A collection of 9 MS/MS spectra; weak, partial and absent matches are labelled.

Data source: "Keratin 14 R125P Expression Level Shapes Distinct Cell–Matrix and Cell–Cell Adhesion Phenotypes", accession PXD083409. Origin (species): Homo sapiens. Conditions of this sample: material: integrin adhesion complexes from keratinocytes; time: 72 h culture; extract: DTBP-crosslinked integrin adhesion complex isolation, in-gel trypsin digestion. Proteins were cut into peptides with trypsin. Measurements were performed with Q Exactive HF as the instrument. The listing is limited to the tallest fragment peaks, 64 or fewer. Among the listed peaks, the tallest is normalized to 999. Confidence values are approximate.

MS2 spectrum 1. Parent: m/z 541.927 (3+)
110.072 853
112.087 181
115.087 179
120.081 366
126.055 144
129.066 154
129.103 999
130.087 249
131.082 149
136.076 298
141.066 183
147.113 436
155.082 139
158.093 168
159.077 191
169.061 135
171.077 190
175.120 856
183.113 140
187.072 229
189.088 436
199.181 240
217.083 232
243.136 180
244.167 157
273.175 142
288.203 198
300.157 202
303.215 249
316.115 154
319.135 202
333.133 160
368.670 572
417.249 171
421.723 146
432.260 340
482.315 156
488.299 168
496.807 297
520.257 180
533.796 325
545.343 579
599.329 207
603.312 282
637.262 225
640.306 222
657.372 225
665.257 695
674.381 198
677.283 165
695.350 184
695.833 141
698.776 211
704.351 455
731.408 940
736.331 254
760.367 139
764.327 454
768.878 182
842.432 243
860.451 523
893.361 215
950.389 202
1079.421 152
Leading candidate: SEM[Dioxidation]REVEGELERK
Confidence in the match: 85%
Not ruled out: none
PTMs: dioxidation on M3
Explained peaks: 112.09 = imm R-NH3, 129.10 = y1-H2O+, 130.09 = y1-NH3+, 147.11 = y1+, 159.08 = internal EG-CO, 169.06 = internal EG-H2O, 187.07 = internal EG, 189.09 = a2+, 217.08 = b2+, 243.14 = internal EL, 273.18 = y4++, 300.16 = internal GEL, 303.22 = y2+, 316.12 = internal EGE, 333.13 = b5++, 421.72 = y7-H2O++, 432.26 = y3+, 545.34 = y4+, 637.26 = a5+, 665.26 = b5+, 674.38 = y5+, 695.35 = y11-H2O++, 695.83 = y11-NH3++, 704.35 = y11++, 731.41 = y6+, 736.33 = a6+, 760.37 = y12-NH3++, 764.33 = b6+, 768.88 = y12++, 842.43 = y7-H2O+, 860.45 = y7+, 950.39 = b8+

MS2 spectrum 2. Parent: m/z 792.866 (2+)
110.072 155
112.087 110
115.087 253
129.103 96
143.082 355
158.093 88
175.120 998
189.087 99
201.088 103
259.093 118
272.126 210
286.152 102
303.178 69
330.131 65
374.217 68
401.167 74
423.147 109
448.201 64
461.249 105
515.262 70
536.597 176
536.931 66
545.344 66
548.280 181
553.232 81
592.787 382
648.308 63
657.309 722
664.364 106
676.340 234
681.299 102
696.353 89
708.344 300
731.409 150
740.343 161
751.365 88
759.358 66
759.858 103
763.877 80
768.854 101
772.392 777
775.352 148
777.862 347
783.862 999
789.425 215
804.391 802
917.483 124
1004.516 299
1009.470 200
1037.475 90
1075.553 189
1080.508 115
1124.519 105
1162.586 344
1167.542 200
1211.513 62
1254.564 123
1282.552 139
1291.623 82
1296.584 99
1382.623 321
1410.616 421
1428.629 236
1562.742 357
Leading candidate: AAEESASQIQSSAQR with a sodium ion in place of a proton (+21.982 Da); the site is not settled
Confidence in the match: 90%
Not ruled out: none
Explained peaks: 112.09 = imm R-NH3, 115.09 = a2+, 143.08 = b2+, 158.09 = y1-NH3+, 175.12 = y1+, 286.15 = y2-NH3+, 303.18 = y2+, 374.22 = y3+, 423.15 = b4+, 461.25 = y4+, 548.28 = y5+, 676.34 = y6+, 772.39 = y7-NH3+, 783.86 = parent-H2O++, 789.43 = y7+, 917.48 = y8+, 1004.52 = y9+, 1075.55 = y10+, 1162.59 = y11+, 1211.51 = b12+, 1254.56 = a13+, 1282.55 = b13+, 1291.62 = y12+, 1382.62 = a14+, 1410.62 = b14+

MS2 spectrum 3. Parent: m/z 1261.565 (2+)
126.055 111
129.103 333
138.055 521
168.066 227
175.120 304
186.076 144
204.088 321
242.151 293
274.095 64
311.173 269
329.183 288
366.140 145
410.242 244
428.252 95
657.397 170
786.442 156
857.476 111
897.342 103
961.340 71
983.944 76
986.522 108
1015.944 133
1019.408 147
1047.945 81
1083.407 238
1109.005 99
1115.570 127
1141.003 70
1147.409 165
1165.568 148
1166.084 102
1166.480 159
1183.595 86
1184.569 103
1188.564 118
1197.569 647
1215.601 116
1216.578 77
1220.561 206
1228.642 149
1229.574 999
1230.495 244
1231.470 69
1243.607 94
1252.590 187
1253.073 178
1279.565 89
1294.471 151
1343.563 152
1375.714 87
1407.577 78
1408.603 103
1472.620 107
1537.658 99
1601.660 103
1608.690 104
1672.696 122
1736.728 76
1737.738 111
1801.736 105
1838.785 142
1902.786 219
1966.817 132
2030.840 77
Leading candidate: IQSVKTEAEELFGETMEM[Dioxidation]M[Oxidation]DR
Confidence in the match: 30%
Not ruled out: IQSVKTEAEELFGETM[Oxidation]EM[Dioxidation]MDR, 30%; IQSVKTEAEELFGETM[Oxidation]EMM[Dioxidation]DR, 25%
Too few site-determining ions to place the modification firmly.
Explained peaks (first sequence): 175.12 = y1+, 242.15 = b2+, 311.17 = b3-H2O+, 329.18 = b3+, 410.24 = b4-H2O+, 428.25 = b4+, 657.40 = b6+, 786.44 = b7+, 857.48 = b8+, 961.34 = y7+, 986.52 = b9+, 1015.94 = y17-CH4SO++, 1047.95 = y17++, 1083.41 = y9-CH4SO+, 1115.57 = b10+, 1141.00 = y19++, 1147.41 = y9+, 1228.64 = b11+, 1294.47 = y10+, 1343.56 = y11-CH4SO+, 1375.71 = b12+, 1407.58 = y11+, 1472.62 = y12-CH4SO+, 1601.66 = y13-CH4SO+, 1672.70 = y14-CH4SO+, 1801.74 = y15-CH4SO+, 1902.79 = y16-CH4SO+

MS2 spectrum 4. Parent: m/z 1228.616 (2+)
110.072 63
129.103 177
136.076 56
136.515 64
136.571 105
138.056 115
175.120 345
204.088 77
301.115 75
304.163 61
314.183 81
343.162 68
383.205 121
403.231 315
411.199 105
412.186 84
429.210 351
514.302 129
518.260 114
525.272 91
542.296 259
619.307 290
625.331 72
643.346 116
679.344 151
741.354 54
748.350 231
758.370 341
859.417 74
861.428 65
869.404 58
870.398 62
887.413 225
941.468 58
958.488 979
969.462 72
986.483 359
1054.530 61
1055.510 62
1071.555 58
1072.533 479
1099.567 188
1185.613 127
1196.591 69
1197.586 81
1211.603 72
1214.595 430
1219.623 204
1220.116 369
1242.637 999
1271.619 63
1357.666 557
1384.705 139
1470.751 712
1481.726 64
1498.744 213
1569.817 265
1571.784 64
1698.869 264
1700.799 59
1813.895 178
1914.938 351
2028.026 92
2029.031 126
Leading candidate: KANDITDEVLDGLNPIQ[Deamidated]TDVER
Confidence in the match: 99%
Not ruled out: none
PTMs: deamidation on Q17
Explained peaks: 175.12 = y1+, 301.12 = internal AND, 304.16 = y2+, 314.18 = b3+, 343.16 = internal NDI, 403.23 = y3+, 411.20 = b4-H2O+, 412.19 = b4-NH3+, 429.21 = b4+, 514.30 = a5+, 518.26 = y4+, 525.27 = b5-NH3+, 542.30 = b5+, 619.31 = y5+, 625.33 = b6-H2O+, 643.35 = b6+, 748.35 = y6+, 758.37 = b7+, 859.42 = a8+, 861.43 = y7+, 869.40 = b8-H2O+, 887.41 = b8+, 941.47 = y8-NH3+, 958.49 = y8+, 969.46 = b9-NH3+, 986.48 = b9+, 1054.53 = y9-H2O+, 1055.51 = y9-NH3+, 1072.53 = y9+, 1099.57 = b10+, 1185.61 = y10+, 1196.59 = b11-H2O+, 1197.59 = b11-H2O+ iso1, 1214.60 = b11+, 1242.64 = y11+, 1271.62 = b12+, 1357.67 = y12+, 1384.71 = b13+, 1470.75 = y13+, 1481.73 = b14-NH3+, 1498.74 = b14+, 1569.82 = y14+, 1698.87 = y15+, 1813.90 = y16+, 1914.94 = y17+, 2028.03 = y18+, 2029.03 = y18+ iso1

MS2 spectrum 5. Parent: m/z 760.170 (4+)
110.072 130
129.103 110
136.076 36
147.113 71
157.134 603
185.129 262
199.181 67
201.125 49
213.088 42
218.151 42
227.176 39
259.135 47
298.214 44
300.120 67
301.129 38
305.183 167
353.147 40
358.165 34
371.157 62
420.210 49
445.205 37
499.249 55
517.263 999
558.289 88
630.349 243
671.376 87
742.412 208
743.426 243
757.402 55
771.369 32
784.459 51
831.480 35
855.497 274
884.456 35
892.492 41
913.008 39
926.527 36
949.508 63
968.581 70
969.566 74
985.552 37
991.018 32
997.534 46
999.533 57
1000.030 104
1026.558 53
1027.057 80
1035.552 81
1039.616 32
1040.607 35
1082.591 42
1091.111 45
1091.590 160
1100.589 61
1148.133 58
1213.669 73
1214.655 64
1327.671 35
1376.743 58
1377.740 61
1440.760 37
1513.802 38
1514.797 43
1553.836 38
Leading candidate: AIISNKDILATN[Deamidated]GVIHYIDELLIPDSAK
Confidence in the match: 80%
Not ruled out: none
Explained peaks: 110.07 = imm H, 129.10 = y1-H2O+, 136.08 = imm Y, 147.11 = y1+, 157.13 = a2+, 185.13 = b2+, 199.18 = internal II-CO, 201.13 = y2-NH3+, 213.09 = internal PD, 218.15 = y2+, 227.18 = internal II, 259.14 = y5++, 298.21 = b3+, 300.12 = internal PDS, 301.13 = internal HY, 305.18 = y3+, 358.17 = internal IDE, 371.16 = internal PDSA, 420.21 = y4+, 445.21 = internal SNKD, 499.25 = y5-H2O+, 517.26 = y5+, 630.35 = y6+, 742.41 = b7+, 743.43 = y7+, 757.40 = y13++, 855.50 = b8+, 913.01 = b17++, 949.51 = y17++, 968.58 = b9+, 985.55 = y9+, 991.02 = y18-H2O++, 1000.03 = y18++, 1027.06 = b19++, 1035.55 = y19++, 1039.62 = b10+, 1082.59 = y10-H2O+, 1091.59 = b20++, 1100.59 = y10+, 1148.13 = b21++, 1213.67 = y11+, 1376.74 = y12+, 1377.74 = y12+ iso1, 1513.80 = y13+, 1514.80 = y13+ iso1

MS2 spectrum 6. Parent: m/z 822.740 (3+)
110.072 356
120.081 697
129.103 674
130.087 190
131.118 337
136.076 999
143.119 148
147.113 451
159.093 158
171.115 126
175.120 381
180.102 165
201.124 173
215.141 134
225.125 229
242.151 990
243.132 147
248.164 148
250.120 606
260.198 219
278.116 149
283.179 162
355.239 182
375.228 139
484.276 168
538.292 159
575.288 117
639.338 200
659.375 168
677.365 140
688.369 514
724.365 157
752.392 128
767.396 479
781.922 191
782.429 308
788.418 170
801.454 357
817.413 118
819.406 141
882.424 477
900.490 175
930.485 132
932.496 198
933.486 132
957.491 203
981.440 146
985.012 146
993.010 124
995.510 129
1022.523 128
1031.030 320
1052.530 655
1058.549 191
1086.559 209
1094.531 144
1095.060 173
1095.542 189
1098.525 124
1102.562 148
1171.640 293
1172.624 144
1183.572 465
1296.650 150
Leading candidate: NYQFDFLRPQ[Deamidated]HSLFNYFTK
Confidence in the match: 70%
Not ruled out: none
Explained peaks: 110.07 = imm H, 120.08 = imm F, 129.10 = y1-H2O+, 130.09 = y1-NH3+, 136.08 = imm Y, 147.11 = y1+, 248.16 = y2+, 250.12 = a2+, 278.12 = b2+, 819.41 = y6+, 932.50 = y7+, 957.49 = y15++, 1022.52 = y16-NH3++, 1031.03 = y16++, 1086.56 = y17-NH3++, 1095.06 = y17++

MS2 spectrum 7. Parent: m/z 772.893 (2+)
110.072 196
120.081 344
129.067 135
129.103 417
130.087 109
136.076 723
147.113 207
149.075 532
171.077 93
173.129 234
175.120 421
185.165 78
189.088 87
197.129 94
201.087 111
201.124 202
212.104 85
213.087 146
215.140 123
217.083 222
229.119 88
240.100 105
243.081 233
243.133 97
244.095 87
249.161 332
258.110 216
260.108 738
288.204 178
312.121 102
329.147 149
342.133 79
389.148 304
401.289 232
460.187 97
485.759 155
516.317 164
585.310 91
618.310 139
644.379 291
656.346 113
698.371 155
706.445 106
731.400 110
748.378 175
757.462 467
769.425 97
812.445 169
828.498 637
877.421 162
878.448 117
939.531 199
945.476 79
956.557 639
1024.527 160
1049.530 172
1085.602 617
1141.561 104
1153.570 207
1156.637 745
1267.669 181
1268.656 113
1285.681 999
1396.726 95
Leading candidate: MQQ[Deamidated]AEQALQDILR
Confidence in the match: 99%
Not ruled out: none
PTMs: deamidation on Q3
Explained peaks: 175.12 = y1+, 201.09 = internal Q[Deamidated]A, 201.12 = internal DI-CO, 229.12 = internal DI, 243.08 = b2-NH3+, 244.10 = internal QD, 258.11 = internal QQ[Deamidated], 260.11 = b2+, 288.20 = y2+, 329.15 = internal QQ[Deamidated]A, 389.15 = b3+, 401.29 = y3+, 460.19 = b4+, 516.32 = y4+, 644.38 = y5+, 698.37 = y12-H2O++, 757.46 = y6+, 828.50 = y7+, 939.53 = y8-NH3+, 956.56 = y8+, 1085.60 = y9+, 1156.64 = y10+, 1267.67 = y11-H2O+, 1268.66 = y11-NH3+, 1285.68 = y11+, 1396.73 = y12-NH3+

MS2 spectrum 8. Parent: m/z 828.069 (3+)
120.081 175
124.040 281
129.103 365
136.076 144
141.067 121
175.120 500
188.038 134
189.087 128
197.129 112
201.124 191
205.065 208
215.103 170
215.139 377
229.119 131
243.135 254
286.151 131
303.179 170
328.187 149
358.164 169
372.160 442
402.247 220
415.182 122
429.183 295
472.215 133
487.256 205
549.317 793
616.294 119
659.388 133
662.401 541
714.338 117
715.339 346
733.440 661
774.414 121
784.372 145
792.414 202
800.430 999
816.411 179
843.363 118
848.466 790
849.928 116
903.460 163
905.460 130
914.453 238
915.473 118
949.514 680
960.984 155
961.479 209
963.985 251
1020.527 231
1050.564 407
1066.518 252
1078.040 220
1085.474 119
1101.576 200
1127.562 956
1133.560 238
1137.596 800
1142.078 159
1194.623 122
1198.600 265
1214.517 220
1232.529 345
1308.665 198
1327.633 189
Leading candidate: ELM[Oxidation]GPW[Oxidation]NKDEISTTDAIFVQR
Confidence in the match: 60%
Not ruled out: ELM[Oxidation]GP[Oxidation]WNKDEISTTDAIFVQR, 10%
Too few site-determining ions to place the modification firmly.
Explained peaks (first sequence): 120.08 = imm F, 175.12 = y1+, 189.09 = internal ST, 201.12 = internal IS, 205.07 = internal M[Oxidation]G, 215.14 = a2+, 243.14 = b2+, 286.15 = y2-NH3+, 303.18 = y2+, 358.16 = internal DEI, 372.16 = b3-H2O+, 402.25 = y3+, 429.18 = b4-H2O+, 549.32 = y4+, 662.40 = y5+, 733.44 = y6+, 848.47 = y7+, 949.51 = y8+, 960.98 = y16-H2O++, 961.48 = y16-NH3++, 1050.56 = y9+, 1085.47 = b9-H2O+, 1137.60 = y10+, 1214.52 = b10-H2O+, 1232.53 = b10+

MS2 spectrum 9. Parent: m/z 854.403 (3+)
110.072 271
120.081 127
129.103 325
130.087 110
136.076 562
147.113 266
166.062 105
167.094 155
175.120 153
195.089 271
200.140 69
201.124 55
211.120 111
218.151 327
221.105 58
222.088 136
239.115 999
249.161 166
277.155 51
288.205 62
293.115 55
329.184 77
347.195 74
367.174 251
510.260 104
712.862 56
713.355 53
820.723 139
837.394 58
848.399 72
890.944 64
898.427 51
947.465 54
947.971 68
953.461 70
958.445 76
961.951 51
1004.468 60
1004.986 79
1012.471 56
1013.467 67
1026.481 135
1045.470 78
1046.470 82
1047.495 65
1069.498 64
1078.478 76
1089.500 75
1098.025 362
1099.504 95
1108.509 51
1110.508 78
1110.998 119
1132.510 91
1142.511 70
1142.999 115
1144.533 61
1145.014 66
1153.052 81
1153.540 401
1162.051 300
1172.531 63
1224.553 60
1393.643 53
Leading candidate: THQGENNGLAN[Deamidated]SIRDSLNEYEAK
Confidence in the match: 75%
Not ruled out: THQGENN[Deamidated]GLANSIRDSLNEYEAK, 10%
Too few site-determining ions to place the modification firmly.
Explained peaks (first sequence): 110.07 = imm H, 129.10 = y1-H2O+, 130.09 = y1-NH3+, 136.08 = imm Y, 147.11 = y1+, 200.14 = y2-H2O+, 201.12 = y2-NH3+, 211.12 = a2+, 218.15 = y2+, 221.11 = b2-H2O+, 239.12 = b2+, 293.12 = internal EY, 329.18 = y3-H2O+, 347.20 = y3+, 367.17 = b3+, 510.26 = y4+, 712.86 = y12++, 820.72 = y22+++, 848.40 = b16++, 890.94 = y16++, 947.97 = y17++, 953.46 = y8+, 961.95 = b18++, 1004.47 = b10-H2O+, 1004.99 = y18++, 1026.48 = b19++, 1089.50 = y20-NH3++, 1098.03 = y20++, 1099.50 = b20-NH3++, 1153.05 = y21-H2O++, 1153.54 = y21-NH3++, 1162.05 = y21++, 1172.53 = b21++